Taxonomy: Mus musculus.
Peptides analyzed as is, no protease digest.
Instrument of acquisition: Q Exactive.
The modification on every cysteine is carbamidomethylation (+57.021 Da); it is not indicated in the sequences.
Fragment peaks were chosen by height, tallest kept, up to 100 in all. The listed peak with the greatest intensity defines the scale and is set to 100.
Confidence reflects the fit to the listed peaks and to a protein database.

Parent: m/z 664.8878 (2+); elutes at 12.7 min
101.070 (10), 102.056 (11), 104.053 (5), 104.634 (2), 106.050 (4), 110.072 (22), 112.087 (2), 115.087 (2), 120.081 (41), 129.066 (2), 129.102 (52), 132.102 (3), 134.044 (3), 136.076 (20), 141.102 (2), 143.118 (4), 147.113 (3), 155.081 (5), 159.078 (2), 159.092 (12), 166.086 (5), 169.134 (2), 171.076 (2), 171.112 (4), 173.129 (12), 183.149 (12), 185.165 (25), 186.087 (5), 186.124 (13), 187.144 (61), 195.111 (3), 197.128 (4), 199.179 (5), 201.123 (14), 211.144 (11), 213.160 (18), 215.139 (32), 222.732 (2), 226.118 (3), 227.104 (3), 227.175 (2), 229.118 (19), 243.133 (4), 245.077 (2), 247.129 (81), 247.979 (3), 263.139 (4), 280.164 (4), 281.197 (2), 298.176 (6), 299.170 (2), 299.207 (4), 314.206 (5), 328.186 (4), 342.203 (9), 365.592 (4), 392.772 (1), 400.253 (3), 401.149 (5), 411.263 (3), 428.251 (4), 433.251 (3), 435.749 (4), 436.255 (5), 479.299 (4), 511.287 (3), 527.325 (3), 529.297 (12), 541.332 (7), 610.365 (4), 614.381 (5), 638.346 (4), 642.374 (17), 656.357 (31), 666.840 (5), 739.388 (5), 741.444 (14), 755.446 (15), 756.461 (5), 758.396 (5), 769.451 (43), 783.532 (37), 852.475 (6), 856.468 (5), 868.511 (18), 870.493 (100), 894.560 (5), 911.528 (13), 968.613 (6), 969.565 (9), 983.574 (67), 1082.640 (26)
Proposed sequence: TIGKEIIDLVLD (prob. 99%)
Theoretical neutral mass: 1327.7599 Da
Precursor mass error: +0.9 ppm
Bond coverage: 8 of 11
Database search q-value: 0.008
Measured neutral mass: 1327.761 Da
Stretches of unproven order: T1-I2, G3-K4, I7-D8
Peak identities: 134.044 y1, 247.129 y2, 215.139 b2, 400.253 b4, 529.297 b5, 642.374 b6, 870.493 b8, 435.749 b8^2, 983.574 b9, 1082.640 b10, 229.118 y2-H2O, 328.186 y3-H2O, 197.128 b2-H2O, 511.287 b5-H2O, 852.475 b8-H2O, 187.144 a2, 614.381 a6, 143.118 internal IG-CO, 171.112 internal IG, 185.165 internal LV-CO, 186.124 internal GK, 199.179 internal II-CO, 213.160 internal LV, 227.175 internal II, 243.133 internal EI, 299.207 internal IGK, 342.203 internal IID, 428.251 internal IGKE, 102.056 immonium E